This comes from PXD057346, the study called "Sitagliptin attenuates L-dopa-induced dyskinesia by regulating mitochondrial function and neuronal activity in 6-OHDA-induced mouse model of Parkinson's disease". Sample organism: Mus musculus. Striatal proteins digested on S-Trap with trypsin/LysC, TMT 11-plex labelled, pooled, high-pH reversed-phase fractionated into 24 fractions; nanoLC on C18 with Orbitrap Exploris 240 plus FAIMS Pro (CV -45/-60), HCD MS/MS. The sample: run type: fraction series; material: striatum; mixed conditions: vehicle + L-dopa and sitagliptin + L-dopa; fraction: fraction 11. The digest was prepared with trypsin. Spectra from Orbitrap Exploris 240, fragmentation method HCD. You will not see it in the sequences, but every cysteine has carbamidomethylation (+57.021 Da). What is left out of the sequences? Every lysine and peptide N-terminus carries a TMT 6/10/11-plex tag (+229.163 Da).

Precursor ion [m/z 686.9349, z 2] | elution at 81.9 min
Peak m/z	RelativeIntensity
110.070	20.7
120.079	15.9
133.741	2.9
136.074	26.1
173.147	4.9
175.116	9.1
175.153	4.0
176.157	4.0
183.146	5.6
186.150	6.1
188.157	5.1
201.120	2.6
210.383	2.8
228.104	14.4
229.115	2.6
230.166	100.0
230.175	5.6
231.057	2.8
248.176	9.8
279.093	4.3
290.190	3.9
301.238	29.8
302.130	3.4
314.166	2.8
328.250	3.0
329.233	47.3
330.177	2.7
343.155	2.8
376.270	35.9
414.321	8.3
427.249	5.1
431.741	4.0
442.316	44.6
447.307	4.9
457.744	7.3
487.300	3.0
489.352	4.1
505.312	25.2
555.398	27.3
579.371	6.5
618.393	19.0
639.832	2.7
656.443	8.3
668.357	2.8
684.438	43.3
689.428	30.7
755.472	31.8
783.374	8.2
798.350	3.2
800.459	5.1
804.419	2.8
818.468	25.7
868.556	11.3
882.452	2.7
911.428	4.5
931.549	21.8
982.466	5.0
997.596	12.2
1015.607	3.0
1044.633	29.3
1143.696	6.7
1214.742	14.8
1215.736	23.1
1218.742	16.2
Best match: VLLEAIEK, 0.99
Modifications: only the fixed ones
Chemical formula: C58[13C]8H115N11[15N]2O17
Theoretical neutral mass: 1371.8743 Da
Error: -13.9 ppm
Explained intensity: 66%
Protein match: Pre-mRNA-processing factor 39 (Prpf39, Q8K2Z2)
Location: 513-520
Species: Mus musculus
Precursor neutral mass: 1371.855 Da
Order not fixed by the main ion series: none
Peak labels: tag ion = 230.17; a1 = 301.24; internal LEA = 314.17; b1 = 329.23; y1 = 376.27; a2 = 414.32; internal LLEA = 427.25; b2 = 442.32; y2-H2O = 487.30; y2 = 505.31; b3 = 555.40; y3 = 618.39; a4 = 656.44; b4 = 684.44; y4 = 689.43; b5 = 755.47; y5-H2O = 800.46; y5 = 818.47; b6 = 868.56; y6 = 931.55; b7 = 997.60; y7 = 1044.63